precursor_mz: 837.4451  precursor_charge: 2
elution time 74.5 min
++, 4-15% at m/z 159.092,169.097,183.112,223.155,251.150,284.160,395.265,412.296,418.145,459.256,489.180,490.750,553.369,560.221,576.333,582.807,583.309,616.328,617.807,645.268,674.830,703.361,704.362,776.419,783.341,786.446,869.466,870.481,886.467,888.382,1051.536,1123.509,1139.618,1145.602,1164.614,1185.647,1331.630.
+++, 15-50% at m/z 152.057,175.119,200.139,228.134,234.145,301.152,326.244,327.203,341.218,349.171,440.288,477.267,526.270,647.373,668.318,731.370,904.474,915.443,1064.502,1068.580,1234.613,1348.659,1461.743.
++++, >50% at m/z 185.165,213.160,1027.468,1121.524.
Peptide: IVLNIGC[Carbamidomethyl]GAEAVKDSK
Reliability: very high
Also possible: -
Modifications: carbamidomethylation on C7
Elemental formula: C71H124N20O24S
Calculated mass: 1672.8818 Da
Mass error: -3.7 ppm
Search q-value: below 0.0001
Protein: Large ribosomal subunit protein uL5 (rplE, Q5LW46)
Residues: 41-56
Neutral mass: 1672.876 Da
Order not shown by the fragments: I1-V2, G8-A9, S15-K16
Interpreted peaks: 185.165 a2 | 200.139 int. LN-28 | 213.160 b2 | 228.134 int. LN | 234.145 y2 | 326.244 b3 | 327.203 int. VLN | 341.218 int. LNI | 349.171 y3 | 440.288 b4 | 459.256 y4-18 | 477.267 y4 | 553.369 b5 | 576.333 y5 | 617.807 y12(2+) | 647.373 y6 | 674.830 y13(2+) | 731.370 y14(2+) | 776.419 y7 | 886.467 y9-18 | 904.474 y9 | 1064.502 y10 | 1121.524 y11 | 1234.613 y12 | 1331.630 y13-17 | 1348.659 y13 | 1461.743 y14

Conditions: Species listed for the study: Alteromonas macleodii and Ruegeria pomeroyi DSS-3. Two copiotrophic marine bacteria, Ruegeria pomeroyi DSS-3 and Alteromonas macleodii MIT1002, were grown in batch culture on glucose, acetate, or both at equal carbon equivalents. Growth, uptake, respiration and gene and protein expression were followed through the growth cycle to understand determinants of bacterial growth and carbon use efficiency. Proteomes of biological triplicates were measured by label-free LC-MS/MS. Sample conditions: strain: DSS-3; material: cells; medium: glucose + acetate. Protease: trypsin. Data were collected on Orbitrap Fusion.